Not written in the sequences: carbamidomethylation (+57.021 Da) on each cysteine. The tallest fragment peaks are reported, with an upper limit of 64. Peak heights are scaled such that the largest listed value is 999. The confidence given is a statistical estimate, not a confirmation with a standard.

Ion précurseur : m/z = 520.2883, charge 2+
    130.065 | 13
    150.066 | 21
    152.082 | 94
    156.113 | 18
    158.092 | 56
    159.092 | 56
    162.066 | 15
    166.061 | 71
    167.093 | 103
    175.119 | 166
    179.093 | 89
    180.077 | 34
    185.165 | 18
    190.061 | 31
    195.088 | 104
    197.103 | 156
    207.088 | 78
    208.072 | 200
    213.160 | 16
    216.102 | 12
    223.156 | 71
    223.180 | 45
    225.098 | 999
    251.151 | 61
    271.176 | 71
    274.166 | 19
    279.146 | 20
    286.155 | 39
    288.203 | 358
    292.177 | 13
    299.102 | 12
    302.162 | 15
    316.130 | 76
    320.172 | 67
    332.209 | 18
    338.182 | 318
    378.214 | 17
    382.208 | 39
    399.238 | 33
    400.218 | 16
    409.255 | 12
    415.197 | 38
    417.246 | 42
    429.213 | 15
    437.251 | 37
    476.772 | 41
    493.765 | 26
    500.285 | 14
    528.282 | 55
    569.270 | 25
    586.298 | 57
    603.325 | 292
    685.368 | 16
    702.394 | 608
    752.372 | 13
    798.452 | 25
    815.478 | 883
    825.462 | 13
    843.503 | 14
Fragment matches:
- b2, 225.098
- y6, 815.478
- y5, 702.394
- y2, 288.203
- b3, 338.182
- y4, 603.325
- y1, 175.119
- a2, 197.103
- b2-H2O, 207.088
- int. WE, 316.130
- int. HL-CO, 223.156
- y2-NH3, 271.176
- b3-H2O, 320.172
- int. HL, 251.151
- y4-NH3, 586.298
- y1-NH3, 158.092
- Imm-W, 159.092
- int. LVWE, 528.282
- y3, 417.246
- y7++, 476.772
- int. VW, 286.155
- int. VWE, 415.197
- b4, 437.251
- y3-H2O, 399.238
- y6-NH3, 798.452
- int. LV-CO, 185.165
- y5-NH3, 685.368
- y3-NH3, 400.218
- int. LV, 213.160
- int. WEI, 429.213
- b6, 752.372
- a4, 409.255
Top hit: SHLVWEIR
Est. probability: 99%
Modified residues: none; Chemical formula: C48H74N14O12; From protein: Patellin-3 (KK1_022437, A0A151TP77); Location: 373-380; Organism: Cajanus cajan; Stretches of unproven order: none

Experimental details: Organism: Cajanus cajan. Sample details: material: leaf. The digest was prepared with trypsin. For these measurements the instrument was Q Exactive HF.